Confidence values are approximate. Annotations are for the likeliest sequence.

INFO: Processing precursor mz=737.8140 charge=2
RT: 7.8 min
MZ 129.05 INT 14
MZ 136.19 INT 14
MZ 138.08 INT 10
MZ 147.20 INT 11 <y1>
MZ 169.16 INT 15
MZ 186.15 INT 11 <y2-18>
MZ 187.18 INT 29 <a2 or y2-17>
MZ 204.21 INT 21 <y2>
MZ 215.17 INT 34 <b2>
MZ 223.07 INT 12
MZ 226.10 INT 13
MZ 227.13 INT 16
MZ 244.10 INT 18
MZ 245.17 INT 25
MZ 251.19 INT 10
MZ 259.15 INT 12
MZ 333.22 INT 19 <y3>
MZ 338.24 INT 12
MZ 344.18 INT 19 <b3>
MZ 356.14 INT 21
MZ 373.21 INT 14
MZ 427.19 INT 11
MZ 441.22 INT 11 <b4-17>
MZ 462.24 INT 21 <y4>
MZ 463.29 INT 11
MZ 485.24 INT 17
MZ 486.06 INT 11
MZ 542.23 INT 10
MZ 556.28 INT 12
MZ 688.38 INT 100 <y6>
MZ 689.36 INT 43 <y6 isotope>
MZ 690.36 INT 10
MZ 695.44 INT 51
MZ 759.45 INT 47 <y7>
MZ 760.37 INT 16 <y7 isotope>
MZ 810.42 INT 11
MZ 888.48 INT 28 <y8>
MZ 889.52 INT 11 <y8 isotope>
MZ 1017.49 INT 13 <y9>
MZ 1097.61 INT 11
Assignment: VDENEEAPEEEGK
Estimated confidence: 99%
Modified residues: none | Molecular formula: C59H91N15O29 | Calculated monoisotopic mass: 1473.6107 Da | Cleavages seen: 10 of 12 | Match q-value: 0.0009 | Source protein: Heat shock protein 83 (LOC411700, A0A7M7GZK8) | Residues: 249-261 | Taxon: Apis mellifera | Neutral mass: 1473.613 Da | Specificity: one end was not made by the enzyme

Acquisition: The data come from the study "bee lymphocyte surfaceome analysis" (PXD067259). The analysed material came from Apis mellifera. Experimental condition: material: hemocytes; extract: cell-surface tryptic shaving peptides. Digested with trypsin. How were the spectra acquired? On Orbitrap Exploris 240, using HCD. Fragment m/z values are accurate only to about 0.5.